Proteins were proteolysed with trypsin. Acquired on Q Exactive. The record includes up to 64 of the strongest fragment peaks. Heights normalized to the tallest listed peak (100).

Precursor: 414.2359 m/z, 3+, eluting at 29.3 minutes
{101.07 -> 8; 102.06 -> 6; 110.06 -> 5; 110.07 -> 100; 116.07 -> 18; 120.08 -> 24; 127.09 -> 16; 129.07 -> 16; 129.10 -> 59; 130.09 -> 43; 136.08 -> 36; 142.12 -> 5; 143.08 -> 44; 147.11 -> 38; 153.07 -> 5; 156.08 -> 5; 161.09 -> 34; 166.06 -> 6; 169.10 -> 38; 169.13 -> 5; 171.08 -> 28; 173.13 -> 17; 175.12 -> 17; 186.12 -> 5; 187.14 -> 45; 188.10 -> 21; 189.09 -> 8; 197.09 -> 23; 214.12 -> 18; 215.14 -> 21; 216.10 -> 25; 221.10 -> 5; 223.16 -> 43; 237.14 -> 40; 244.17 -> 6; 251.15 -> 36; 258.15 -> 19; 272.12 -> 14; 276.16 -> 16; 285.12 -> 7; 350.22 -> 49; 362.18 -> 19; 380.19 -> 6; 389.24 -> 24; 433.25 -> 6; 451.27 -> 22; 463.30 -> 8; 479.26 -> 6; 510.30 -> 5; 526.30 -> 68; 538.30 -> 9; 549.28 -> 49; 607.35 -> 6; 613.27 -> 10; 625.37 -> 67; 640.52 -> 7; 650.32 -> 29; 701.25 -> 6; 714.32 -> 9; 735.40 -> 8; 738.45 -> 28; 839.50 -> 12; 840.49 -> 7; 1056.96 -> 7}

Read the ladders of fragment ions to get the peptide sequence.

The precursor's neutral mass is 1239.686 Da, given m/z 414.2359 and charge 3+.

Series: y; read from: C-terminus; start: water plus a proton (19.018):
y1 147.11: +128.09 = K
y2 276.16: +129.05 = E
y3 389.24: +113.08 = L/I
y4 526.30: +137.06 = H
y5 625.37: +99.07 = V
y6 738.45: +113.08 = L/I
y7 839.50: +101.05 = T
Spacing between the final y ion and MH+: 401.19 = a gap (residues unknown)

Together the steps give [401.19 Da]TLVHLEK, with each open stretch written as its mass. Each L may be isoleucine.

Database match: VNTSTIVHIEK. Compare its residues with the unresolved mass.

Gap 401.19 -> VNTS (401.191)
Whole peptide: calculated 1239.682 Da, measured 1239.686.

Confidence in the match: very strong
Ion assignments:
- 102.06: immonium E
- 110.07: immonium H
- 129.10: y1-H2O
- 130.09: y1-NH3
- 147.11: y1
- 186.12: a2
- 197.09: b2-NH3
- 214.12: b2
- 258.15: y2-H2O
- 276.16: y2
- 350.22: IVH internal
- 362.18: HIE-H2O internal
- 380.19: HIE internal
- 389.24: y3
- 451.27: TIVH internal
- 463.30: IVHI internal
- 479.26: VHIE internal
- 526.30: y4
- 607.35: y5-H2O
- 625.37: y5
- 738.45: y6
- 839.50: y7